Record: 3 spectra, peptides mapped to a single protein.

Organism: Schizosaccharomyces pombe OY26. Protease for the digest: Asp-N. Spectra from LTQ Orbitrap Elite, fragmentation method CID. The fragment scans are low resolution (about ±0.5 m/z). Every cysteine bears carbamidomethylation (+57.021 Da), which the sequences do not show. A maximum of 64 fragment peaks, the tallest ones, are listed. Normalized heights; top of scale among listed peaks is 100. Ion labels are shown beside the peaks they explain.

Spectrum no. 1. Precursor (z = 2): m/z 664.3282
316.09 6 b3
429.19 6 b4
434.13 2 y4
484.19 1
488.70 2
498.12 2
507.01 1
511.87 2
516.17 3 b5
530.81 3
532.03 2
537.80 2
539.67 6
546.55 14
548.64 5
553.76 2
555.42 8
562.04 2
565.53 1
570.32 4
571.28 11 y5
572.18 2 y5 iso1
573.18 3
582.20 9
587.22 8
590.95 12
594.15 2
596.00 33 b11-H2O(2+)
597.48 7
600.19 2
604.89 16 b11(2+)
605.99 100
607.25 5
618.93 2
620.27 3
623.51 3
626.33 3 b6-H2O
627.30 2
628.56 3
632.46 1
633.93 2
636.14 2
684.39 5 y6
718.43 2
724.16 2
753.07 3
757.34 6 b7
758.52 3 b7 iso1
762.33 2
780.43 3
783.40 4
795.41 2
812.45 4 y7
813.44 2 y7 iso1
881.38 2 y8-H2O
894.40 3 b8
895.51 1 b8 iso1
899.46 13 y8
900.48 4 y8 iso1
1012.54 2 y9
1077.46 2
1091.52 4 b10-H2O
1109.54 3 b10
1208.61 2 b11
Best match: DAEISQIHQSVT
Match confidence: high

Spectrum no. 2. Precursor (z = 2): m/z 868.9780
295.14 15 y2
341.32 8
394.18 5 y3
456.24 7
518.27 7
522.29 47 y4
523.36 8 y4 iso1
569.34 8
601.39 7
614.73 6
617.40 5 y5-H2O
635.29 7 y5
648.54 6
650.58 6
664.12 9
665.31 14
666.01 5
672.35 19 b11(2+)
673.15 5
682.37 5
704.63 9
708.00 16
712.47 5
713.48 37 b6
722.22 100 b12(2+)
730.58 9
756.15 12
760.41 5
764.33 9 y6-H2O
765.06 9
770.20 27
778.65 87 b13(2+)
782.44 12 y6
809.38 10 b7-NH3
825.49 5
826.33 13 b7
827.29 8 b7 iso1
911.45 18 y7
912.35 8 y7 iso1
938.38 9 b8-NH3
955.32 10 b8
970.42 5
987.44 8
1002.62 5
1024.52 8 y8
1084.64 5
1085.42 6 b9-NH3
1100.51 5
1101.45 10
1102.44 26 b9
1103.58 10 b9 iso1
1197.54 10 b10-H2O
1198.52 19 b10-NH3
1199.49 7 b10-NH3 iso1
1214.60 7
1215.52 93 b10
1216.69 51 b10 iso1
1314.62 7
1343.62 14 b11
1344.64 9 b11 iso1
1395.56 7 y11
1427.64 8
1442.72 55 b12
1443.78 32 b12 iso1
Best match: DLLNQEIEFLKVLY
Match confidence: high

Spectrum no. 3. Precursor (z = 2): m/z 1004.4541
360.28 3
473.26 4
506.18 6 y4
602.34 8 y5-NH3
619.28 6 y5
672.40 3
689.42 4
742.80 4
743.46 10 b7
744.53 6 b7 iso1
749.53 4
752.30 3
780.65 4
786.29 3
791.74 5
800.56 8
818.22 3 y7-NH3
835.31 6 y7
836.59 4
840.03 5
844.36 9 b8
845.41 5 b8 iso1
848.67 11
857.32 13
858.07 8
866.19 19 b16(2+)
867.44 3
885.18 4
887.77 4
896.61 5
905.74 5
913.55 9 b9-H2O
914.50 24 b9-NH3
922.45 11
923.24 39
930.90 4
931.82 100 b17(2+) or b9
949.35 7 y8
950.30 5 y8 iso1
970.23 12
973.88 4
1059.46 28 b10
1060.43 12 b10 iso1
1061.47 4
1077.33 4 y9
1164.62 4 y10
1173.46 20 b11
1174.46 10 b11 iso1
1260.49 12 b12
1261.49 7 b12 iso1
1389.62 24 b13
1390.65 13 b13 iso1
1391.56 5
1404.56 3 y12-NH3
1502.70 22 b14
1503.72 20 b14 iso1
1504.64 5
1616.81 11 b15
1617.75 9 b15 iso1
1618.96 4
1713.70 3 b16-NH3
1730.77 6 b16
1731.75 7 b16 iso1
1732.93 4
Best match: DGLTAERTSQNSELNNMQ
Match confidence: high

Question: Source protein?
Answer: Keratin, type II cytoskeletal 2 epidermal (KRT2, P35908, Homo sapiens).

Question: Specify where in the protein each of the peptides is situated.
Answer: DGLTAERTSQNSELNNMQ (241-258), DLLNQEIEFLKVLY (304-317), DAEISQIHQSVT (318-329).

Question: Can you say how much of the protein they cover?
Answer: 44 of 639 amino acid residues (7%).